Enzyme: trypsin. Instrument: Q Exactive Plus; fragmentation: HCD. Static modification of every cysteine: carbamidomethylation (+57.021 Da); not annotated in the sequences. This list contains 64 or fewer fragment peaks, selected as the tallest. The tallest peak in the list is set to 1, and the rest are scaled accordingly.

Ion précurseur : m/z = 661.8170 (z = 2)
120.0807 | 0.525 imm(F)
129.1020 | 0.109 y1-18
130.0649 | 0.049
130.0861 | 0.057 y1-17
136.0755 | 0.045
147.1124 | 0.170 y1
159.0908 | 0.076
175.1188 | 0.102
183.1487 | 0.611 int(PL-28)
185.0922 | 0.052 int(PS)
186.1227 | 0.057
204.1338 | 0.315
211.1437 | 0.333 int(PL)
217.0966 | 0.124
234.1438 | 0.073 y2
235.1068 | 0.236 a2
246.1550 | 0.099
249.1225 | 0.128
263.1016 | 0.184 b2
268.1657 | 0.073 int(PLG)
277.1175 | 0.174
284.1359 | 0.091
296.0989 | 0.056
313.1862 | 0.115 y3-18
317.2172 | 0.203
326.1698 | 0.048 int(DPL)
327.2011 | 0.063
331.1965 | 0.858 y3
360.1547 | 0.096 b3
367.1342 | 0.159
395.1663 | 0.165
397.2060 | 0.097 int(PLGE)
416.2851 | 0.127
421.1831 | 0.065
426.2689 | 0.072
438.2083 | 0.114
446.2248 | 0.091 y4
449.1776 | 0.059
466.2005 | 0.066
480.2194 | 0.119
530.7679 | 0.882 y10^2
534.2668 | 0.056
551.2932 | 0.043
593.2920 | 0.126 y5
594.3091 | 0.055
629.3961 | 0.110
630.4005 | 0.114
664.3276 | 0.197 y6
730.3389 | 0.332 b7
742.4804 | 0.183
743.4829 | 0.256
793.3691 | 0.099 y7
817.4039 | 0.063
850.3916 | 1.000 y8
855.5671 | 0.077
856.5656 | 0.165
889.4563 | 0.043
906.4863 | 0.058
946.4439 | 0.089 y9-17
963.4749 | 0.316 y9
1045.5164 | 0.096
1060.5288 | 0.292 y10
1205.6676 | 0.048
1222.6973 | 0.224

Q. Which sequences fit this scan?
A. FDPLGEAFDPSK - 0.99